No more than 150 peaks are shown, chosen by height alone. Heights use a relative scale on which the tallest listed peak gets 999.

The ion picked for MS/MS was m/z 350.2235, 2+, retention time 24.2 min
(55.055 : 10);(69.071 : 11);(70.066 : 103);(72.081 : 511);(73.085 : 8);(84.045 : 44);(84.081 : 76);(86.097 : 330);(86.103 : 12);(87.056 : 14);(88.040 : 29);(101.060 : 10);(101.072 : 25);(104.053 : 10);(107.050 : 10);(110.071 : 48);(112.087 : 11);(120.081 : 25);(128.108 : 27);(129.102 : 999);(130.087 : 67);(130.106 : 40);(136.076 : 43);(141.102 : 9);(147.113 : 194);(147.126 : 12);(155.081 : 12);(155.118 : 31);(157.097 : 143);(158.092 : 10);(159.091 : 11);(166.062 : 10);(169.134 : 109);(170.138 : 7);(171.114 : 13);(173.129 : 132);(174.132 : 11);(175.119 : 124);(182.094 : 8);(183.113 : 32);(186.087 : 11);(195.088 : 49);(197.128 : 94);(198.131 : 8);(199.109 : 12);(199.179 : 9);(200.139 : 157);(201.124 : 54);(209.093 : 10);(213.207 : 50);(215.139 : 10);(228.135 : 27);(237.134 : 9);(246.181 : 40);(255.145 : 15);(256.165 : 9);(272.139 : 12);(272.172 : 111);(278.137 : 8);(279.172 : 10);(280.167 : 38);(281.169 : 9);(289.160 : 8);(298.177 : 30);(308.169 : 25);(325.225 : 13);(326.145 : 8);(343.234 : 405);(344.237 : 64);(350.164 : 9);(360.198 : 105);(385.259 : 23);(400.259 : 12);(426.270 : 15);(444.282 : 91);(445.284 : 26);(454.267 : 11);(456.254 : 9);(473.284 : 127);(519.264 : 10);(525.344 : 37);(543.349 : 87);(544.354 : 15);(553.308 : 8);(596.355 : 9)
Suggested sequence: GVVTPVK
Match probability: 0.99
Mods: none
Error: -0.3 ppm
Explained intensity: 67%
Cleavages seen: 5 of 6
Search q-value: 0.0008
Neutral mass: 698.432 Da
Interpreted peaks: imm. P 70.066 | imm. V 72.081 | imm. V iso1 73.085 | imm. K-NH3 84.081 | a2 129.102 | y1-NH3 130.087 | a2 iso1 130.106 | y1 147.113 | b2 157.097 | internal PV-CO 169.134 | internal PV-CO iso1 170.138 | internal TP-CO 171.114 | internal VT-CO 173.129 | internal VT-CO iso1 174.132 | internal VT-H2O 183.113 | internal PV 197.128 | internal PV iso1 198.131 | internal TP 199.109 | internal VT 201.124 | y2 246.181 | b3 256.165 | internal VTP-H2O 280.167 | internal VTP-H2O iso1 281.169 | internal VTP 298.177 | y3-H2O 325.225 | y3 343.234 | y3 iso1 344.237 | y4-H2O 426.270 | y4 444.282 | y4 iso1 445.284 | b5 454.267 | y5-H2O 525.344 | y5 543.349 | y5 iso1 544.354

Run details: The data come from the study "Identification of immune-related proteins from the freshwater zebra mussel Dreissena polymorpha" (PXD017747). The sample comes from Dreissena polymorpha. Proteins were proteolysed with trypsin. Instrument of acquisition: Q Exactive HF.